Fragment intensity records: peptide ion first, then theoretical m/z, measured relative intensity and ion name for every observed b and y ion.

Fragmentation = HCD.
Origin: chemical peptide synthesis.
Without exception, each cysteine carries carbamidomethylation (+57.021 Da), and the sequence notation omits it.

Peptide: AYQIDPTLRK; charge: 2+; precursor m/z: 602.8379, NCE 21
147.1128 [10] [y1] 235.1077 [8] [b2] 363.1663 [59] [b3] 485.7876 [62] [y8^2+]
567.3193 [8] [y9^2+] 591.2773 [40] [b5] 614.3984 [100] [y5] 729.4254 [55] [y6]
842.5094 [55] [y7]

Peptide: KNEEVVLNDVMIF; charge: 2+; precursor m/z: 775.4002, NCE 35
166.0863 [80] [y1] 279.1703 [81] [y2] 350.1872 [4] [b6^2+] 372.1878 [14] [b3]
406.7292 [7] [b7^2+] 410.2108 [4] [y3] 463.7507 [3] [b8^2+] 501.2303 [19] [b4]
509.2792 [9] [y4] 521.2642 [46] [b9^2+] 570.7984 [7] [b10^2+] 600.2988 [62] [b5]
699.3672 [88] [b6] 812.4512 [40] [b7] 926.4942 [13] [b8] 1041.5211 [100] [b9]
1140.5895 [60] [b10] 1271.6300 [38] [b11]

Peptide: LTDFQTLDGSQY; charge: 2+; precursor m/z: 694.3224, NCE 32
182.0812 [100] [y1] 215.1390 [39] [b2] 310.1397 [27] [y2] 330.1660 [49] [b3]
397.1718 [4] [y3] 477.2344 [14] [b4] 569.2202 [5] [y5] 605.2930 [29] [b5]
706.3406 [20] [b6] 819.4247 [4] [b7] 934.4517 [5] [b8]

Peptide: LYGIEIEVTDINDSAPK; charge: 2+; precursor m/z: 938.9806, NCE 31
147.1128 [3] [y1] 244.1656 [39] [y2] 277.1547 [43] [b2] 315.2027 [10] [y3]
334.1761 [100] [b3] 402.2347 [32] [y4] 447.2602 [9] [b4] 517.2617 [10] [y5]
576.3028 [21] [b5] 631.3046 [23] [y6] 689.3868 [4] [b6] 744.3887 [26] [y7]
818.4294 [3] [b7] 859.4156 [25] [y8] 917.4979 [2] [b8] 960.4633 [58] [y9]
1059.5317 [49] [y10] 1133.5725 [2] [b10] 1188.5742 [69] [y11] 1301.6583 [47] [y12]
1430.7009 [49] [y13] 1543.7850 [2] [y14] 1600.8065 [14] [y15]

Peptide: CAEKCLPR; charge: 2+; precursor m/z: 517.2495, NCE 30
175.1190 [30] [y1] 232.0750 [26] [b2] 272.1717 [35] [y2] 545.2864 [100] [y4]
673.3814 [41] [y5] 802.4240 [42] [y6]

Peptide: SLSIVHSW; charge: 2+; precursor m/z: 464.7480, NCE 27
201.1234 [46] [b2] 205.0972 [2] [y1] 288.1554 [7] [b3] 292.1292 [5] [y2]
321.1739 [1] [y5^2+] 362.7030 [1] [b7^2+] 364.6899 [1] [y6^2+] 401.2395 [1] [b4]
421.2320 [2] [y7^2+] 429.1881 [31] [y3] 500.3079 [1] [b5] 528.2565 [21] [y4]
637.3668 [1] [b6] 641.3406 [11] [y5] 724.3988 [1] [b7] 728.3726 [100] [y6]
841.4567 [1] [y7]

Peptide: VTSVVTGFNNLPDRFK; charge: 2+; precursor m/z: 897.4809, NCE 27
147.1128 [15] [y1] 201.1234 [18] [b2] 288.1554 [19] [b3] 387.2238 [27] [b4]
450.2823 [18] [y3] 654.8384 [15] [y11^2+] 662.3621 [86] [y5] 704.3726 [24] [y12^2+]
753.9068 [13] [y13^2+] 797.4229 [15] [y14^2+] 847.9467 [11] [y15^2+] 889.4890 [100] [y7]
1003.5320 [14] [y8] 1207.6218 [58] [y10] 1308.6696 [61] [y11] 1407.7379 [36] [y12]

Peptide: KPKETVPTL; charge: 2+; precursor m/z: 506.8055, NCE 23
132.1019 [6] [y1] 226.1550 [4] [b2] 233.1496 [4] [y2] 330.2024 [76] [y3]
354.2500 [1] [b3] 390.7343 [20] [b7^2+] 429.2708 [1] [y4] 441.2582 [49] [b8^2+]
442.7580 [1] [y8^2+] 483.2926 [1] [b4] 584.3402 [2] [b5] 683.4086 [100] [b6]
780.4614 [1] [b7] 787.4560 [3] [y7] 881.5091 [9] [b8] 884.5088 [11] [y8]

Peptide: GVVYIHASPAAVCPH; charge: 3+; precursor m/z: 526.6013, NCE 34
156.0768 [58] [y1] 157.0972 [37] [b2] 253.1295 [100] [y2] 256.1656 [12] [b3]
256.6179 [3] [y4^2+] 292.1365 [1] [y5^2+] 370.7081 [1] [b7^2+] 376.1814 [11] [y7^2+]
413.1602 [33] [y3] 419.2289 [3] [b4] 419.6974 [1] [y8^2+] 462.7505 [1] [b9^2+]
512.2286 [14] [y4] 523.7454 [34] [y10^2+] 532.3130 [1] [b5] 580.2875 [6] [y11^2+]
583.2657 [20] [y5] 654.3028 [12] [y6] 661.8192 [7] [y12^2+] 669.3719 [3] [b6]
711.3533 [10] [y13^2+] 711.8635 [7] [b14^2+] 751.3556 [29] [y7] 827.4410 [7] [b8]
838.3876 [19] [y8] 909.4247 [18] [y9] 995.5309 [2] [b10] 1046.4836 [7] [y10]
1066.5680 [1] [b11] 1159.5677 [1] [y11]